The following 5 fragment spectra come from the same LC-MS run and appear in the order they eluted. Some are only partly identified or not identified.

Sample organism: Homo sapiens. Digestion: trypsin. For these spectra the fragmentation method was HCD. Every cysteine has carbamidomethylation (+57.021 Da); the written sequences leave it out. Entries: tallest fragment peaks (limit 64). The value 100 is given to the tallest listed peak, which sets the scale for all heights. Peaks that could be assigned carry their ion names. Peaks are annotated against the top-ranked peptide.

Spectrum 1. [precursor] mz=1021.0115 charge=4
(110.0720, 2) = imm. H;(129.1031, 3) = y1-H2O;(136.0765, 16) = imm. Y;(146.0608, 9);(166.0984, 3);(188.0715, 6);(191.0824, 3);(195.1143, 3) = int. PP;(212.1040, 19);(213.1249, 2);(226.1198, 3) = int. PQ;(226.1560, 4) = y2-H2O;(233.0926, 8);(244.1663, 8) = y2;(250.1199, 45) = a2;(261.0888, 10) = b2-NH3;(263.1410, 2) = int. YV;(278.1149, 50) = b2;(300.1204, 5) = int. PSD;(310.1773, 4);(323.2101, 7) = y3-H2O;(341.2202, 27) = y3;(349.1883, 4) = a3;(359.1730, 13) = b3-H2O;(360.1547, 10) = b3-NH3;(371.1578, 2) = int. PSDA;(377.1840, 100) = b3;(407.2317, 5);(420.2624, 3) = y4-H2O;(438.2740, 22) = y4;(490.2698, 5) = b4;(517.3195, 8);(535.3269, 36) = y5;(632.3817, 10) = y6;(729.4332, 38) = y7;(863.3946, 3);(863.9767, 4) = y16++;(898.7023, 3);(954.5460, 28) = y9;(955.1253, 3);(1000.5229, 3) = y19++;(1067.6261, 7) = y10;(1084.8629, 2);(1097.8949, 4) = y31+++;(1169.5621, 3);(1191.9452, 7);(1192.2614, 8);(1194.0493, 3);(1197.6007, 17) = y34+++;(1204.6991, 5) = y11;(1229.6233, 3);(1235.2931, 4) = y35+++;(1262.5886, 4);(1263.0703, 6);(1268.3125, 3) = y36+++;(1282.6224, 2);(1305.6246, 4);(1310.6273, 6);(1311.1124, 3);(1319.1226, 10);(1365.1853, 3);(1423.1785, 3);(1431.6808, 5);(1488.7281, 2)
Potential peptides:
1. NYVLPSDAGGSYKEEEKNVASDANHSLHLPQPPPPPPK as its M+1 isotope, 45%
2. NYVLPSDAGGSYKEEEKN(deam)VASDANHSLHLPQPPPPPPK, 40%
The extra dalton could be deamidation or an isotope peak.
Neutral mass: 4080.017 Da (M+1 peak)

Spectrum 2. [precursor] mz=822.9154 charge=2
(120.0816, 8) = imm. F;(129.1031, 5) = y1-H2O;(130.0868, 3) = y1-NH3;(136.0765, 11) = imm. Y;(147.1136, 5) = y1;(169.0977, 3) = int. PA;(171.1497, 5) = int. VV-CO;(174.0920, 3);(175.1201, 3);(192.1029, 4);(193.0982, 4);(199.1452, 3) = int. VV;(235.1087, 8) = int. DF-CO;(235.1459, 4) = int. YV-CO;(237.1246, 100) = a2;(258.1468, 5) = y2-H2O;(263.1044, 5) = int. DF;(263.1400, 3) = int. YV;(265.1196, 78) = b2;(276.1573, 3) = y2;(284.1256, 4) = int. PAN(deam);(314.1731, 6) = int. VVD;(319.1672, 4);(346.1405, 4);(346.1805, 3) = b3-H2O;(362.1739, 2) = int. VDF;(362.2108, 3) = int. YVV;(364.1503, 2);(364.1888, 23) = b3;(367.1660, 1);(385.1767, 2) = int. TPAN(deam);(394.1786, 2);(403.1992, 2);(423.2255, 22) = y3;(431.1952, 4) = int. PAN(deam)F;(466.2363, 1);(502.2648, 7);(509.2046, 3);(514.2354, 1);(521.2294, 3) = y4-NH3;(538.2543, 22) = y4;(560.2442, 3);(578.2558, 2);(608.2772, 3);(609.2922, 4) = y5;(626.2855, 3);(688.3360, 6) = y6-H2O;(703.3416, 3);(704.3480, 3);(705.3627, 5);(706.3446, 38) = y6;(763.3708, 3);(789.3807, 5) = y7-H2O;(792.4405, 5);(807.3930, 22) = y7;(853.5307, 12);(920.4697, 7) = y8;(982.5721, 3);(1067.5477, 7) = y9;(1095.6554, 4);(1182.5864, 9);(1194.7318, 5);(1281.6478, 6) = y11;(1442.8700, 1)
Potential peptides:
1. TYVVDFITPAN(deam)FEK, 99%
Chemical formula: C78H113N15O24
Cleavages seen: 11 of 13
Neutral mass: 1643.816 Da

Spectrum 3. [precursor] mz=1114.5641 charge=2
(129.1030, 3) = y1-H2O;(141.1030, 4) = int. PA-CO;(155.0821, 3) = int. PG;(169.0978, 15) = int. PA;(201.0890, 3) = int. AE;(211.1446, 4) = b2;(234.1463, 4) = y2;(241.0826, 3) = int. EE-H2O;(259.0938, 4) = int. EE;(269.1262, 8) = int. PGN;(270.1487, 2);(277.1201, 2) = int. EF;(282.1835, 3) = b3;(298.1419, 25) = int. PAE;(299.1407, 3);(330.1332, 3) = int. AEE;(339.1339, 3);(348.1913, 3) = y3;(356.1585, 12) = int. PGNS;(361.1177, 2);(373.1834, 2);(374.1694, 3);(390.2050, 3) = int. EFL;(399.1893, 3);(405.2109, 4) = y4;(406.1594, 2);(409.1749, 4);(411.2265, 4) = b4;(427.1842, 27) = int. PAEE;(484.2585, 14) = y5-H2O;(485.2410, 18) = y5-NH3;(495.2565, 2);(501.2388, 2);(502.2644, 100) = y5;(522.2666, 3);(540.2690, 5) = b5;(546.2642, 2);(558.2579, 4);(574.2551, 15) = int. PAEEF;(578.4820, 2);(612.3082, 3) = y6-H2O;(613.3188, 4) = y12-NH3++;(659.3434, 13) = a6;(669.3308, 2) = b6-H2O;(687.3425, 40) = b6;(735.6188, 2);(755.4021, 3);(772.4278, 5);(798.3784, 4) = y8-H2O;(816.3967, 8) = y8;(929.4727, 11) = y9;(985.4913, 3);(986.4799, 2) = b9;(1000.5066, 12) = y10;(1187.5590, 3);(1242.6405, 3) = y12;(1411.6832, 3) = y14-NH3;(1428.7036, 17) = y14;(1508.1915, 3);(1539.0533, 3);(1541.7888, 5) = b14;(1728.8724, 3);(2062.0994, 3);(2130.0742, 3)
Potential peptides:
1. LPAEEFLGEELALQ(deam)GQPGNSK, 90%
2. LPAEEFLGEELALQGQ(deam)PGNSK, 5%
Same sequence; the site is what is uncertain.
Chemical formula: C98H154N24O35
Cleavages seen: 15 of 20
Neutral mass: 2227.114 Da

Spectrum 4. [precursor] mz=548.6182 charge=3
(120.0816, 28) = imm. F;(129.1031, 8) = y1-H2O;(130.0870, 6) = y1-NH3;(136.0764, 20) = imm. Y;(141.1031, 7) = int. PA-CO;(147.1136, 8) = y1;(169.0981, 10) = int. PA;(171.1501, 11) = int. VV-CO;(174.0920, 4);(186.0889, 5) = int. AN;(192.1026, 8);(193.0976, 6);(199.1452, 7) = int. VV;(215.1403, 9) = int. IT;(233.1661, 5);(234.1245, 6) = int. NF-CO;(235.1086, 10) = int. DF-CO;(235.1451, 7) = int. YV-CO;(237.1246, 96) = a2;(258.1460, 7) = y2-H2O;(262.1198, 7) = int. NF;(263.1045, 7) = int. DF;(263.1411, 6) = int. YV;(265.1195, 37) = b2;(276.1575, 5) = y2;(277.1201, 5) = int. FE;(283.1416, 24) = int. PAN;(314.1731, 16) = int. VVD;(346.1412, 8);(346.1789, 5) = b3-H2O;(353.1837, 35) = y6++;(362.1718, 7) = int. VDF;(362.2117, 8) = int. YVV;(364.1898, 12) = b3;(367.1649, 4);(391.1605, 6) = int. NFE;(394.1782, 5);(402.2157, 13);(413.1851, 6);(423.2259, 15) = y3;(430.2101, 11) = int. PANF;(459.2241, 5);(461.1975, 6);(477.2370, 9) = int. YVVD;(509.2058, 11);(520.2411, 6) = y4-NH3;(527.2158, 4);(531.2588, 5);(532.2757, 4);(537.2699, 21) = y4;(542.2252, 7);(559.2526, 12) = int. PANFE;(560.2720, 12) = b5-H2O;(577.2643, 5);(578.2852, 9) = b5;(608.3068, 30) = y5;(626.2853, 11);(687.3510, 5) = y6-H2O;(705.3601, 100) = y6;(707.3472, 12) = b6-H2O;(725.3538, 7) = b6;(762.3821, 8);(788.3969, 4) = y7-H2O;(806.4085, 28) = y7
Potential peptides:
1. TYVVDFITPANFEK, 99%
Chemical formula: C78H114N16O23
Cleavages seen: 11 of 13
Neutral mass: 1642.833 Da

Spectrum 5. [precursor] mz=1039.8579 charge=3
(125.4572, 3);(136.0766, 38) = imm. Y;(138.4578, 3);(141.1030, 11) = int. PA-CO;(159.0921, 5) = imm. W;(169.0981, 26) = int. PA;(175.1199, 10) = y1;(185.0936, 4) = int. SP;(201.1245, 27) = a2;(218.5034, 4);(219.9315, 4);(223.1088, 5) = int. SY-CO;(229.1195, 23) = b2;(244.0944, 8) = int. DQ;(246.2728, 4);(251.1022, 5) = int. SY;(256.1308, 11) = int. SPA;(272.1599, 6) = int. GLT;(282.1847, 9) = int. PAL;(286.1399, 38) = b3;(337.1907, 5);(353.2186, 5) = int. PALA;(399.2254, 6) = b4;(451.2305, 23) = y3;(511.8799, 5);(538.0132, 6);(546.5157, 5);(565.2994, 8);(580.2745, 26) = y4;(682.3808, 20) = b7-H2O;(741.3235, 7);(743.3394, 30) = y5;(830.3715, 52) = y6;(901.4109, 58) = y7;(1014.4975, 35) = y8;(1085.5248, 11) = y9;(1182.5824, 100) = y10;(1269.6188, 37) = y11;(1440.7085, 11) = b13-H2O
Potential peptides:
1. DLGLTTVWEDQLSYLLSPALASYEFER as its M+1 isotope, 90%
Chemical formula: C143H214N32O46
Cleavages seen: 13 of 26
Neutral mass: 3116.552 Da (M+1 peak)